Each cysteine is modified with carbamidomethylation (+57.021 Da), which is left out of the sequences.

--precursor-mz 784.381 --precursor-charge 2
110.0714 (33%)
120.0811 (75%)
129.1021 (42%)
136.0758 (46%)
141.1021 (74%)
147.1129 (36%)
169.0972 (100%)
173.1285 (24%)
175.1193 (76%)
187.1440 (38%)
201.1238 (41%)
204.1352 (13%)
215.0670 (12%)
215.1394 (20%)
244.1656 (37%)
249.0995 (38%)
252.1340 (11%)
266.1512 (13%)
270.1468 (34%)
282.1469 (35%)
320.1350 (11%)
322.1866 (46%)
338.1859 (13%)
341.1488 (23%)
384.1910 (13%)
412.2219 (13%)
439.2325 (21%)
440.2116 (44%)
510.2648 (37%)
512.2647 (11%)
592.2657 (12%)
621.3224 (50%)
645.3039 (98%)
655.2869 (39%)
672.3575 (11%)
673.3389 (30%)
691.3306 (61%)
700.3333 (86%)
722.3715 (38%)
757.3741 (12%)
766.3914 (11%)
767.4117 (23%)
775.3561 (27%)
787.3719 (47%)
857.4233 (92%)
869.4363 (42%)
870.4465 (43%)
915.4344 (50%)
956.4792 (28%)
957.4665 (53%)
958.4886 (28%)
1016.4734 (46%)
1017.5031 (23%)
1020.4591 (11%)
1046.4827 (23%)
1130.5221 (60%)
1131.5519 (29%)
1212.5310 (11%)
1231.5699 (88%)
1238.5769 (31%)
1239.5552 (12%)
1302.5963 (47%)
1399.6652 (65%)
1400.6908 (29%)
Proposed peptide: PAPATNTQNYATYR
Estimated confidence: confident
Lower-ranked matches: nothing close
Modified residues: none
Molecular formula: C68H102N20O23
Theoretical neutral mass: 1566.7427 Da
Matched intensity: 43%
From protein: Glutamate receptor 3 (Gria3, Q9Z2W9)
Species: Mus musculus
Order not fixed by the main ion series: P1-A2
Assigned peaks: imm(Y) = 136.0758, a2+ = 141.1021, b2+ = 169.0972, y1+ = 175.1193, internal PAT-H2O = 252.1340, b3+ = 266.1512, internal PAT = 270.1468, y2+ = 338.1859, internal PATN = 384.1910, y3+ = 439.2325, y4+ = 510.2648, y5+ = 673.3389, y12-H2O++ = 691.3306, y12++ = 700.3333, y6+ = 787.3719, y7+ = 915.4344, y8+ = 1016.4734, y9+ = 1130.5221, y10+ = 1231.5699, y11+ = 1302.5963, y12+ = 1399.6652

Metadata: The specimen is from Mus musculus. Sample conditions: genotype: wild type. Proteolytic enzyme: trypsin. Fragment spectra were generated by HCD and measured on Q Exactive Plus.